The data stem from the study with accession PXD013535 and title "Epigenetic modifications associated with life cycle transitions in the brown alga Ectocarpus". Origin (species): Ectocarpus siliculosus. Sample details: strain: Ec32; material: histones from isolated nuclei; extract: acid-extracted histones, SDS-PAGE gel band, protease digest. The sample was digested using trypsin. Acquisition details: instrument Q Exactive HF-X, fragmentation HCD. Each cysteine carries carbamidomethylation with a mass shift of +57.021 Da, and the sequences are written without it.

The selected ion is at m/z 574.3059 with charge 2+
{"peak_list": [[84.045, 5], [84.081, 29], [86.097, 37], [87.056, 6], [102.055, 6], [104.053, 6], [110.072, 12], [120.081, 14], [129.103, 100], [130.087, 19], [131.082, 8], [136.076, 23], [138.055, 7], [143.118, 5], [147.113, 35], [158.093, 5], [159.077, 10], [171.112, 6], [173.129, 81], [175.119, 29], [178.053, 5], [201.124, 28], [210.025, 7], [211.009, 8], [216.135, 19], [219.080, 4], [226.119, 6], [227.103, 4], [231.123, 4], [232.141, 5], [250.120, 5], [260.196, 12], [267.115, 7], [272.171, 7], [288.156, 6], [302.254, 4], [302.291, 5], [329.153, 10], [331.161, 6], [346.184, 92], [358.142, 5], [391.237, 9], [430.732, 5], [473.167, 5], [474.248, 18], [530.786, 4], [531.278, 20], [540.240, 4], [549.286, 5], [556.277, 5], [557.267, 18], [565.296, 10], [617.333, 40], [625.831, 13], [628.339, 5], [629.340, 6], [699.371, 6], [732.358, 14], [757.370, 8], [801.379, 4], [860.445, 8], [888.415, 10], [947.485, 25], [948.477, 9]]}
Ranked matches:
* SLSKDPEMLK | 99%
Theoretical neutral mass: 1146.5955 Da
Matched intensity: 61%
Cleavages seen: 9 of 9
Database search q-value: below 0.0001
Protein: NAD(P)-binding domain-containing protein (Esi_0120_0054, D7FIH3)
Protein positions: 890-899
Order not fixed by the main ion series: none
Assignments: 129.103 [y1-H2O]; 173.129 [a2]; 617.333 [y5]; 86.097 [imm(L/I)]; 147.113 [y1]; 84.081 [imm(K-NH3)]; 201.124 [b2]; 947.485 [y8]; 531.278 [b5]; 216.135 [int SK]; 130.087 [y1-NH3]; 474.248 [y8++]; 732.358 [y6]; 260.196 [y2]; 565.296 [parent-H2O++]; 888.415 [b8]; 391.237 [y3]; 757.370 [b7]; 860.445 [y7]; 331.161 [int SKD]; 102.055 [imm(E)]; 104.053 [imm(M)]; 288.156 [b3]; 358.142 [int PEM]; 473.167 [int DPEM]; 430.732 [y7++]; 84.045 [imm(E-H2O)]; 628.339 [b6]; 227.103 [int PE]; 530.786 [y9++]